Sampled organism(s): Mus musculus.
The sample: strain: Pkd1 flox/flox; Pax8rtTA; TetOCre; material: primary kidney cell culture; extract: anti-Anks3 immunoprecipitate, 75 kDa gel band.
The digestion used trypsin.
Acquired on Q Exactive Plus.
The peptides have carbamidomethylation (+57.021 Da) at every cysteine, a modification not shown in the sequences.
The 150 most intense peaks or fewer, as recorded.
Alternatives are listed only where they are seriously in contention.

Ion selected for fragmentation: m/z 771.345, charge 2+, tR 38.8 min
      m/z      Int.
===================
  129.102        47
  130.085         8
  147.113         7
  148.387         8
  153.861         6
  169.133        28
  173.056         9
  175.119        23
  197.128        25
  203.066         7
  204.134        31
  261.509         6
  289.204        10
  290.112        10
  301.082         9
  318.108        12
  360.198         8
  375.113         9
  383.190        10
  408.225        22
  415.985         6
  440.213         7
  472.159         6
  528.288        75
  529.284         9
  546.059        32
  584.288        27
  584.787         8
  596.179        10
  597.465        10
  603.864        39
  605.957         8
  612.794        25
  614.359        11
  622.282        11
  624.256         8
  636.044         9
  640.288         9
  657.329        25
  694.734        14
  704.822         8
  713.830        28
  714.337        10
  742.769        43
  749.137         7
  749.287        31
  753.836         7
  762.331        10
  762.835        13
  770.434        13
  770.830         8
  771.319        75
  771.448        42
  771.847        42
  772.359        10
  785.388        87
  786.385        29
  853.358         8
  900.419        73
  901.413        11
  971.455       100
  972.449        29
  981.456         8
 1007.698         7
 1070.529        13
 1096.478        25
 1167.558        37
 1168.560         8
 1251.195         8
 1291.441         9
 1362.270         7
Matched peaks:
* 169.133 = internal PV-CO
* 173.056 = b2
* 175.119 = y1
* 197.128 = internal PV
* 203.066 = internal DS
* 360.198 = y3
* 375.113 = b4
* 383.190 = internal PVAN[Deamidated]
* 440.213 = internal PVAN[Deamidated]G
* 472.159 = b5
* 528.288 = y5
* 584.288 = y12 2+
* 584.787 = y12 2+ M+1
* 624.256 = b7-H2O
* 657.329 = y6
* 762.331 = parent-H2O 2+
* 762.835 = parent-NH3 2+
* 785.388 = y8
* 786.385 = y8 M+1
* 900.419 = y9
* 971.455 = y10
* 1070.529 = y11
* 1167.558 = y12
* 1168.560 = y12 M+1
Best match: GDDSPVAN[Deamidated]GAEPAGQR
Match probability: 0.99
Could also be: -
Modified residues: deamidation on N8
Elemental formula: C61H96N20O27
Explained intensity: 44%
Backbone bonds with an ion: 10 of 15
Order not fixed by the main ion series: G1-D2, D3-S4, G9-A10, P12-A13, G14-Q15